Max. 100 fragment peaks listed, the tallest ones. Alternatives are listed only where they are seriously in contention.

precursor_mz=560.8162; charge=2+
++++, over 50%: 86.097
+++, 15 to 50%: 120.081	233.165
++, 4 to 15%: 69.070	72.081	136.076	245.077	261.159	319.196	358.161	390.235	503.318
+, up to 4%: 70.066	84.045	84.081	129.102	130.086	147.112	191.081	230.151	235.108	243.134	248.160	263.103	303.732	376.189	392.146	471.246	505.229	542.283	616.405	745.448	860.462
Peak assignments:
84.045  imm. E-H2O
84.081  imm. K-NH3
86.097  imm. L/I
120.081  imm. F
129.102  y1-H2O
130.086  y1-NH3
147.112  y1
230.151  y2-H2O
233.165  a2
235.108  int FD-CO
243.134  int EL
245.077  int DE
248.160  y2
261.159  b2
263.103  int FD
319.196  y3
358.161  int DEL
376.189  b3
390.235  y4
392.146  int FDE
471.246  int DELL
503.318  y5
505.229  b4
616.405  y6
745.448  y7
Best hit: IFDELLAATK [99%]
PTMs: none | Chemical formula: C52H85N11O16 | Calculated monoisotopic mass: 1119.6176 Da | Mass error: +0.2 ppm | Intensity explained: 89% | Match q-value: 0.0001 | Protein's organism: Fructobacillus tropaeoli | Neutral mass: 1119.618 Da

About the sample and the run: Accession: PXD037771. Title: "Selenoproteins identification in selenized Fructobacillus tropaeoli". The analysed material came from Fructobacillus tropaeoli. Cell-free extract separated by SEC (Superdex 200) with ICP-MS detection of Se; main peak collected, reduced (DTT), alkylated (iodoacetamide), trypsin digested on filter; nanoLC C18 90 min gradient, Q Exactive HF MS/MS. Proteins were subjected to digestion with trypsin. Fragmentation: HCD; instrument: Q Exactive HF.